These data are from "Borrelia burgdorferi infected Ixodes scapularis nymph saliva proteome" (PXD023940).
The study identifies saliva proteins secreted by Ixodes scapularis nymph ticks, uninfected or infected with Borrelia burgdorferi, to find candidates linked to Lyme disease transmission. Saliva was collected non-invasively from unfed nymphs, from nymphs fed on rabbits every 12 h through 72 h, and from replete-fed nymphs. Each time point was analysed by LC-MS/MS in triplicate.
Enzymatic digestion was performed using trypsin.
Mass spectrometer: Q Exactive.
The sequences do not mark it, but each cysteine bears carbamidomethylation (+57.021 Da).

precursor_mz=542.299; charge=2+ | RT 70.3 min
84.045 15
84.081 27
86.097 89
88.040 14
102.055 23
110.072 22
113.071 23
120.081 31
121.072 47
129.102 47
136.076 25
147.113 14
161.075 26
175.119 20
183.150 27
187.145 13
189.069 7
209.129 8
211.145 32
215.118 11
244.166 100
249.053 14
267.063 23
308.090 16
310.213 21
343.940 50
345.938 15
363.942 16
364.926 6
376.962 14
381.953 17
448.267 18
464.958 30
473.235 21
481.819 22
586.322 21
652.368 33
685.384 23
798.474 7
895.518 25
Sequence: GMPLVLGGDPK
Reliability: 0.99
PTMs: none
Chemical formula: C48H82N12O14S
Bond coverage: 7 of 10
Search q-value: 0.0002
Protein match: Putative wd40 repeat stress protein/actin (A0A4D5RZD0)
Location: 18-28
Observed mass: 1082.583 Da
Order taken from the database: G1-M2, G7-D9
Marked peaks: {"84.081": "imm. K-NH3", "86.097": "imm. L/I", "88.040": "imm. D", "129.102": "y1-H2O", "147.113": "y1", "161.075": "a2", "189.069": "b2", "244.166": "y2", "310.213": "int PLV", "448.267": "y9 2+", "473.235": "y5", "586.322": "y6", "685.384": "y7", "798.474": "y8", "895.518": "y9"}